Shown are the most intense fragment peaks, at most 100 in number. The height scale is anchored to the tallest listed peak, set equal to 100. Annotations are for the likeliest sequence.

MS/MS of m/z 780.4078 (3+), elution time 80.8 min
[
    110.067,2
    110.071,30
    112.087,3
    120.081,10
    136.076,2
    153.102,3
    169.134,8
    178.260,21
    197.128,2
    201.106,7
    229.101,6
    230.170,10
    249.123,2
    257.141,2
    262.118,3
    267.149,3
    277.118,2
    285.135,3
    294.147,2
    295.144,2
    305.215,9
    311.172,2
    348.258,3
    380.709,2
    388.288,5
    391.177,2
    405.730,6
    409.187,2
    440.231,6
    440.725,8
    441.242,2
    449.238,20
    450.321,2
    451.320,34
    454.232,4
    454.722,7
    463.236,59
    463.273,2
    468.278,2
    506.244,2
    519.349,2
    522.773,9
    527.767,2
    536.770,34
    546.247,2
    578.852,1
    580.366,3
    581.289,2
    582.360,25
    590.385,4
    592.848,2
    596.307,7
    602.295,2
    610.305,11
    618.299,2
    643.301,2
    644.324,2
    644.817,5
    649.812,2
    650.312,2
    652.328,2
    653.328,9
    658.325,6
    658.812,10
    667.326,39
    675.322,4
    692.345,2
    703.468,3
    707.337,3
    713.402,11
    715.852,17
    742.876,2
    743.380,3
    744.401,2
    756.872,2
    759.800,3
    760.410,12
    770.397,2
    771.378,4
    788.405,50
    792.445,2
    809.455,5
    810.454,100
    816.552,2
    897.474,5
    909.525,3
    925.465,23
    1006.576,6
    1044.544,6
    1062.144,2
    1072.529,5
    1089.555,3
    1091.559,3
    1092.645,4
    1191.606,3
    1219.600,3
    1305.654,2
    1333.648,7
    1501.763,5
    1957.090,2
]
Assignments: 451.320 is y1+, 582.360 is y2+, 713.402 is y3+, 810.454 is y4+, 405.730 is y4++, 909.525 is y5+, 1006.576 is y6+, 618.299 is b5+, 675.322 is b6+, 788.405 is b7+, 925.465 is b8+, 463.236 is b8++, 1072.529 is b9+, 536.770 is b9++, 1219.600 is b10+, 610.305 is b10++, 1333.648 is b11+, 667.326 is b11++, 715.852 is b12++, 792.445 is y4-H2O+, 770.397 is b7-H2O+, 771.378 is b7-NH3+, 454.232 is b8-H2O++, 454.722 is b8-NH3++, 527.767 is b9-H2O++, 658.325 is b11-H2O++, 658.812 is b11-NH3++, 707.337 is b12-NH3++, 756.872 is b13-NH3++, 760.410 is a7+, 897.474 is a8+, 1044.544 is a9+, 1191.606 is a10+, 1305.654 is a11+, 169.134 is int PV-CO, 197.128 is int PV, 201.106 is int PM-CO, 229.101 is int PM, 257.141 is int HF-CO, 262.118 is int FN, 267.149 is int FF-CO, 285.135 is int HF, 295.144 is int FF, 311.172 is int NPV, 409.187 is int FFN, 546.247 is int HFFN, 110.071 is Imm-H, 112.087 is Imm-R-NH3, 120.081 is Imm-F, 305.215 is tag ion
Match: QDRFAGLHFFNPVPMMK[+304.2071] [99%]
Modified residues: a TMTpro tag on K17
Formula: C102[13C]7H164N26[15N]2O25S2
Theoretical neutral mass: 2338.2039 Da
Error: -1.0 ppm
Share of listed intensity explained: 75%
Bonds covered: 12 of 16
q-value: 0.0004
Protein's organism: Mus musculus
Residues whose order the peaks leave open: Q1-A5

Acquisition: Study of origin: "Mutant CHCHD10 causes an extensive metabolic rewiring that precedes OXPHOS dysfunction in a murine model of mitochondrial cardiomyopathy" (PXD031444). The biological material was derived from Mus musculus. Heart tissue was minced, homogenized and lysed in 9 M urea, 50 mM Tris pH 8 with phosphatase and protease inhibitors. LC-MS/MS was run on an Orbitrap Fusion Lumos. Proteins were cut into peptides with trypsin. Fragmentation by HCD; spectra measured on Orbitrap Fusion Lumos.